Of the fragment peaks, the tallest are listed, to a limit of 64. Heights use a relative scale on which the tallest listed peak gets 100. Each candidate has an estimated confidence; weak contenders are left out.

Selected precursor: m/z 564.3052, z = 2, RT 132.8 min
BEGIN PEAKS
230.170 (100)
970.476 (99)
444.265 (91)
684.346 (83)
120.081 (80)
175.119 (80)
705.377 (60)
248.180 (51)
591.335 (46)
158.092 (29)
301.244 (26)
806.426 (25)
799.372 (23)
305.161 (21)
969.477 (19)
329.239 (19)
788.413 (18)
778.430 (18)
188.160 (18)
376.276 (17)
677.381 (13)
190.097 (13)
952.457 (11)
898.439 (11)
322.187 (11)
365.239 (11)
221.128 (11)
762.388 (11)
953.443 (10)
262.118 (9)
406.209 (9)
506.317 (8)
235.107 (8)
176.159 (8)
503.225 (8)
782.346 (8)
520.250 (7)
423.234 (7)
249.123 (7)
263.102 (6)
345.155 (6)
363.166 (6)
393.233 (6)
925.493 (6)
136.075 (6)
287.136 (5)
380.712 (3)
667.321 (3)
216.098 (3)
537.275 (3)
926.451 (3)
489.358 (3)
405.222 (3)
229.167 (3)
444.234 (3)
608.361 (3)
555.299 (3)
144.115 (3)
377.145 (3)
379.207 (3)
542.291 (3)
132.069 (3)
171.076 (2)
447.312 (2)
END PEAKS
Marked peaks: 175.119 is y1 | 322.187 is y2 | 423.234 is y3 | 537.275 is y4 | 684.346 is y5 | 799.372 is y6 | 329.239 is b1 | 444.265 is b2 | 591.335 is b3 | 705.377 is b4 | 806.426 is b5 | 158.092 is y1-NH3 | 305.161 is y2-NH3 | 405.222 is y3-H2O | 406.209 is y3-NH3 | 520.250 is y4-NH3 | 667.321 is y5-NH3 | 782.346 is y6-NH3 | 788.413 is b5-H2O | 301.244 is a1 | 677.381 is a4 | 778.430 is a5 | 555.299 is precursor-H2O 2+ | 216.098 is int. NT | 221.128 is int. TF-CO | 235.107 is int. DF-CO | 249.123 is int. TF | 262.118 is int. FN | 263.102 is int. DF | 345.155 is int. FNT-H2O | 363.166 is int. FNT | 377.145 is int. DFN | 120.081 is Imm-F | 230.170 is cleaved tag
Putative peptide: [TMT6plex]-VDFNTFR
Reliability: 99%
Mods: a TMT 6/10/11-plex tag on the N-terminus; Molecular formula: C49[13C]4H79N12[15N]O14; Monoisotopic mass: 1126.5974 Da; Precursor mass error: -1.4 ppm; Intensity explained: 71%; Protein: Glutathione peroxidase 2 (GPX2, P18283)

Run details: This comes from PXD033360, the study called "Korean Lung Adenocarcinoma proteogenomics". Sampled organism(s): Homo sapiens. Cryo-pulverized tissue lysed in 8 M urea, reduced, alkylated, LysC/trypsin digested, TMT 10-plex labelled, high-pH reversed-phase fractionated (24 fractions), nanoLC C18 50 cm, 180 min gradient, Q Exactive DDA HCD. The sample: material: lung tissue; clinical group: never-smoker lung adenocarcinoma without EGFR or ALK alteration; extract: tryptic peptides, high-pH reversed-phase fraction, global proteome; fraction: 6. The proteins were cleaved with trypsin. The mass spectrometer used was Q Exactive, with HCD as the fragmentation method.